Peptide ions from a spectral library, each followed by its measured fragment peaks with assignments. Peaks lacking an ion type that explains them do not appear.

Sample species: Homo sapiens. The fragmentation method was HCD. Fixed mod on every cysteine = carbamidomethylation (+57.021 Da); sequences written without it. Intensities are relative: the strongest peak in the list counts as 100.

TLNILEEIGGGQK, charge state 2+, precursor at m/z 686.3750
<pre>
• 101.071 (15) Imm-Q
• 102.055 (7) Imm-E
• 129.102 (37) y1-H2O
• 130.086 (7) y1-NH3
• 143.117 (22) internal IG-CO
• 147.112 (8) y1
• 171.112 (23) internal IG
• 187.143 (98) a2
• 200.139 (36) internal LN-CO
• 215.138 (48) b2
• 228.133 (33) internal LN
• 300.155 (20) internal EIG
• 329.181 (71) b3
• 332.192 (6) y3
• 341.217 (8) internal LNI
• 389.215 (12) y4
• 414.269 (13) a4
• 442.265 (16) b4
• 446.234 (35) y5
• 559.320 (22) y6
• 688.364 (25) y7
• 817.402 (65) y8
• 930.486 (100) y9
• 1043.568 (28) y10
• 1157.612 (44) y11
</pre>
Posterior probability: 0.99

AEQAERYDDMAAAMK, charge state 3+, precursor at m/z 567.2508
<pre>
• 101.071 (24) Imm-Q
• 102.055 (37) Imm-E
• 104.053 (20) Imm-M
• 129.102 (23) y1-H2O
• 130.086 (14) y1-NH3
• 136.075 (8) Imm-Y
• 147.112 (28) y1
• 173.092 (100) a2
• 201.086 (50) b2
• 203.083 (2) internal MA
• 214.118 (3) internal AAA
• 278.152 (25) y2
• 329.144 (7) b3
• 349.188 (13) y3
• 420.226 (16) y4
• 491.262 (17) y5
• 586.263 (8) y10^2
• 622.302 (10) y6
• 650.787 (12) y11^2
• 686.302 (62) y12^2
• 737.330 (9) y7
• 741.324 (8) y13-H2O^2
• 741.823 (28) y13-NH3^2
• 750.329 (78) y13^2
• 805.842 (9) y14-H2O^2
• 814.854 (12) y14^2
• 852.349 (2) y8
• 1078.430 (6) b9
</pre>
Posterior probability: 0.99

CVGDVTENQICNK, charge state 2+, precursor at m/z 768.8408
<pre>
• 129.102 (3) y1-H2O
• 133.043 (13) a1
• 232.111 (100) a2
• 260.106 (24) b2
• 261.156 (5) y2
• 317.127 (4) b3
• 421.187 (32) y3
• 432.156 (26) b4
• 534.271 (5) y4
• 662.331 (4) y5
• 760.343 (4) precursor-NH3^2
• 776.369 (4) y6
• 905.409 (15) y7
• 1006.460 (31) y8
• 1105.519 (11) y9
• 1220.553 (5) y10
• 1277.580 (39) y11
</pre>
Posterior probability: 0.99